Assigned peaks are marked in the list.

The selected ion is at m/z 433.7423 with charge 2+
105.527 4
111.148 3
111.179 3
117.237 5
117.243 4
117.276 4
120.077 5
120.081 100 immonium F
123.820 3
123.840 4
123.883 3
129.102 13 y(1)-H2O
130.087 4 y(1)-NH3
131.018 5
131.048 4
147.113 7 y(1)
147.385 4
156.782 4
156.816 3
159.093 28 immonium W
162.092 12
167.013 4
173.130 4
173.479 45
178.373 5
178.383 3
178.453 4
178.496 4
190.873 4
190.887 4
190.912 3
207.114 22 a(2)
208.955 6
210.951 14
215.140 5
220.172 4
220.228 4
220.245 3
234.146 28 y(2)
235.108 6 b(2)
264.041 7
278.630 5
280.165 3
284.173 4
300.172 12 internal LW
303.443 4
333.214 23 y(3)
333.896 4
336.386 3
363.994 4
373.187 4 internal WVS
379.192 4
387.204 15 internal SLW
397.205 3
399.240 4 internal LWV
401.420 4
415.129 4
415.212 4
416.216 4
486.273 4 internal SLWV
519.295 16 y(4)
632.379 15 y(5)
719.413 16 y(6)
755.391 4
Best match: FSLWVSK (prob. 99%)
Molecular formula: C43H63N9O10
Precursor error: +0.3 ppm
Cleavages seen: 6 of 6
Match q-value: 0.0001
Organism: Nitratidesulfovibrio vulgaris
Neutral mass: 865.470 Da
Order taken from the database: none

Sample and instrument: The sample was obtained from Nitratidesulfovibrio vulgaris str. Hildenborough. Recorded for this sample: strain: Hildenborough DSM 644; material: whole cell pellet; treatment: no sulfamethoxazole; dose: 0 µM; medium: hydrogen, acetate, sulfate; time: day 31, late stationary phase; extract: tryptic digest of crude extract. Protease: trypsin. The measurements used Orbitrap Fusion as the mass spectrometer and HCD for fragmentation.